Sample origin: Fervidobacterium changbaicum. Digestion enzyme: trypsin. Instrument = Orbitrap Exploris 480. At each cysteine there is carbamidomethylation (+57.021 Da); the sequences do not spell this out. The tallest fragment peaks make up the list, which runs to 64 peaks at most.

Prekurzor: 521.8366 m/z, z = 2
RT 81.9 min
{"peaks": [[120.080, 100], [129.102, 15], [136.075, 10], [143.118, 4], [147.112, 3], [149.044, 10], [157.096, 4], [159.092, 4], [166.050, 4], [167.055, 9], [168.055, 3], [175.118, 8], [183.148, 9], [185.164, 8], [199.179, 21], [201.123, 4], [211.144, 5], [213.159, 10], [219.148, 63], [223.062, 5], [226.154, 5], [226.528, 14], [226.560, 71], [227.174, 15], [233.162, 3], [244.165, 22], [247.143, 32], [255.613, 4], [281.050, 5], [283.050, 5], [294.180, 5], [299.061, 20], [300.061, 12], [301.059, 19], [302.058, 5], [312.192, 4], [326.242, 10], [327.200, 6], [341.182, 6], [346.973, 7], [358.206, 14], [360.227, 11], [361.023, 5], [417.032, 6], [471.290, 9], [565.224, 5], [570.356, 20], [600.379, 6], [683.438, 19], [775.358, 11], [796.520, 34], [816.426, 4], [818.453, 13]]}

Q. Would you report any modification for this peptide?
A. No, none.

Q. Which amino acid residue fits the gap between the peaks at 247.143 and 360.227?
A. The residue mass of leucine or isoleucine (L/I) is 113.084, which matches the gap of 113.084.

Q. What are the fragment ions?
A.
- imm. F, 120.08
- a2, 219.15
- y7, 796.52
- b2, 247.14
- y2, 244.17
- LI-CO internal, 199.18
- y5, 570.36
- y6, 683.44
- LI internal, 227.17
- y1-H2O, 129.10
- y3, 358.21
- b3, 360.23
- VLI internal, 326.24
- VL internal, 213.16
- y4, 471.29
- VL-CO internal, 185.16
- y3-NH3, 341.18
- VLN internal, 327.20
- y2-H2O, 226.15
- y1, 147.11

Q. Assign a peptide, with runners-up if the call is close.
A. FVLIVLNPK (99%)

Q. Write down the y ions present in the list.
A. y1, y2, y3, y4, y5, y6 and y7.

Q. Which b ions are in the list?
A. b2 and b3.

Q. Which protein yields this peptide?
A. tRNA dimethylallyltransferase (miaA, A0ABX5QUL1), residues 187 to 195.